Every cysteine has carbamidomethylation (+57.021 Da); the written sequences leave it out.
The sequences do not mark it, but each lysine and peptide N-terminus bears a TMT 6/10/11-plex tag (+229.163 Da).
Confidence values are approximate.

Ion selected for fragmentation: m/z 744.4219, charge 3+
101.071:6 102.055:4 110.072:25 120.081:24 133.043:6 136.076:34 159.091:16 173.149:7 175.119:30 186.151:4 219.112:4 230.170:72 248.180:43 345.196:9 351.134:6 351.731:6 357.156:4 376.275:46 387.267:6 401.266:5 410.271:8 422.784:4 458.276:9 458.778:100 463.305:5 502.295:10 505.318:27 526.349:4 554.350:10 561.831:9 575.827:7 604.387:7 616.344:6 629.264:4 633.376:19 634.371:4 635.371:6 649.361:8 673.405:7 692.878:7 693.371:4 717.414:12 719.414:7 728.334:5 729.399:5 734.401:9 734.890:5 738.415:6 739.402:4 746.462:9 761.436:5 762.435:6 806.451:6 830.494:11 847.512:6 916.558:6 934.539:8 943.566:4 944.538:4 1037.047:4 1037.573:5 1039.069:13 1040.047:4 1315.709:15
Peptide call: DKVN[Deamidated]SFFSTLQEK
Match probability: 99%
Formula: C93[13C]12H166N19[15N]3O30 | Precursor error: -0.7 ppm | Explained intensity: 54% | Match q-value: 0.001 | Taxon: Canis lupus | Order taken from the database: none
Marked peaks: 376.275 -> y1, 505.318 -> y2, 633.376 -> y3, 746.462 -> y4, 847.512 -> y5, 934.539 -> y6, 1315.709 -> y9, 345.196 -> b1, 351.731 -> b2(2+), 401.266 -> b3(2+), 916.558 -> b4, 458.778 -> b4(2+), 502.295 -> b5(2+), 575.827 -> b6(2+), 649.361 -> b7(2+), 692.878 -> b8(2+), 616.344 -> y3-NH3, 734.401 -> b9-H2O(2+), 734.890 -> b9-NH3(2+), 738.415 -> precursor-H2O(3+), 101.071 -> immonium Q, 102.055 -> immonium E, 120.081 -> immonium F, 230.170 -> tag ion

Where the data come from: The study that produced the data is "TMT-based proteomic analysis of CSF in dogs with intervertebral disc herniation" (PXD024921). The analysed material came from Canis lupus familiaris. Experimental condition: material: cerebrospinal fluid; multiplexed groups: intervertebral disc herniation and healthy control, with pooled internal standard. Enzyme used for proteolysis: trypsin. Acquired on Q Exactive Plus.